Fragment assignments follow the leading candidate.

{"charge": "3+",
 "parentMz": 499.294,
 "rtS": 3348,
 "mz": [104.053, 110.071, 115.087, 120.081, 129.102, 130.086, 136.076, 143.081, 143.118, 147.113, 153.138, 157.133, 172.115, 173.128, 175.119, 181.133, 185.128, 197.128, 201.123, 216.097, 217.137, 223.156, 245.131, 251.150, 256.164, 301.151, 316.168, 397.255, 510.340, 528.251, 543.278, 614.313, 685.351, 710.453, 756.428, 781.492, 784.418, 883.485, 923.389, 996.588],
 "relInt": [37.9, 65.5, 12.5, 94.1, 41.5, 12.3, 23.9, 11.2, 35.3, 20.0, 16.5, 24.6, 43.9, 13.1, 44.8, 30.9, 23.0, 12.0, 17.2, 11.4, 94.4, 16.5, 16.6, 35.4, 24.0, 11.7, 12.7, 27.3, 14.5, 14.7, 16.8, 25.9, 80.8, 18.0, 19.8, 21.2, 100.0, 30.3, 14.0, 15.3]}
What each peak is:
| m/z | ion |
|---|---|
| 147.113 | y1 |
| 397.255 | y3 |
| 510.340 | y4 |
| 710.453 | y6 |
| 781.492 | y7 |
| 996.588 | y9 |
| 245.131 | b2 |
| 316.168 | b3 |
| 129.102 | y1-H2O |
| 130.086 | y1-NH3 |
| 217.137 | a2 |
| 256.164 | internal LAA |
| 104.053 | immonium M |
| 110.071 | immonium H |
Candidate: MLAALSQASLIHIK, 99%
Mods: none
Formula: C67H118N18O18S
Theoretical neutral mass: 1494.8592 Da
Matched intensity: 35%
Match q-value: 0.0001
Protein's organism: Escherichia coli

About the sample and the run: Origin (species): Escherichia coli. The peptides result from digestion with trypsin. Spectra from Q Exactive, fragmentation method HCD.